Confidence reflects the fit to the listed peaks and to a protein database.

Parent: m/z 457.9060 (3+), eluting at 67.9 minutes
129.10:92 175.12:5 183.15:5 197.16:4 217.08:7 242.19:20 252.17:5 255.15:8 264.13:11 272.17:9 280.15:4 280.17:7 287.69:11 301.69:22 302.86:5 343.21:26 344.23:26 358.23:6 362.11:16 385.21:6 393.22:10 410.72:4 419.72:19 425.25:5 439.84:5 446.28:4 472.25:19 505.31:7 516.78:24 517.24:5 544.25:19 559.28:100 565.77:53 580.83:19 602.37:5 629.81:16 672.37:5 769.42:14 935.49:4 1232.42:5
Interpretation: LKPPS(ph)PISEAPR
Conf.: 0.99
PTMs: phosphorylation on S5
Chemical formula: C58H99N16O20P
Calculated mass: 1370.6959 Da
Error: +0.2 ppm
Cleavages seen: 10 of 11
Source protein: Stathmin-2 (STMN2, Q93045)
Position in protein: 58-69
Protein's organism: Homo sapiens
Precursor neutral mass: 1370.696 Da
Termini: one end was not made by the enzyme
Fragment ions:
mz,ion
175.12,y1
217.08,int. SE
242.19,b2
255.15,y2-17
272.17,y2
280.15,y5^2
301.69,b6-98^2
343.21,y3
358.23,b7-98^2
362.11,int. PPS(ph)
385.21,y7^2
419.72,y8-98^2
425.25,parent-98^3
472.25,y4
505.31,b5-98
516.78,y10-98^2
517.24,y9^2
559.28,y5
565.77,y10^2
580.83,y11-98^2
602.37,b6-98
629.81,y11^2
672.37,y6
769.42,y7
935.49,y9-98

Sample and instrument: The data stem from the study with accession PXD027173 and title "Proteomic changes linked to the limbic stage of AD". Species: Homo sapiens. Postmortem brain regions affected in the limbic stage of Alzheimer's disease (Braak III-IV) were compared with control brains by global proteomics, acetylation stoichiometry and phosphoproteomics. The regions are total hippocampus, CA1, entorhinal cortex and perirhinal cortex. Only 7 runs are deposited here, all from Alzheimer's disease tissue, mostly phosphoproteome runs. Cryostat sections lysed in SDS/DTT, alkylated, ethanol precipitated; lysines chemically acetylated with NAS-d3 for global/acetylome, or Fe(III)-IMAC phosphopeptide enrichment; tryptic digestion; nanoLC C18 on Q Exactive HF-X, top20 or top15 DDA. Conditions of this sample: material: brain tissue, entorhinal cortex; clinical group: Alzheimer's disease (Braak stage III-IV); extract: Fe(III)-IMAC phosphopeptide enrichment. Digested with trypsin. Fragmentation used: HCD.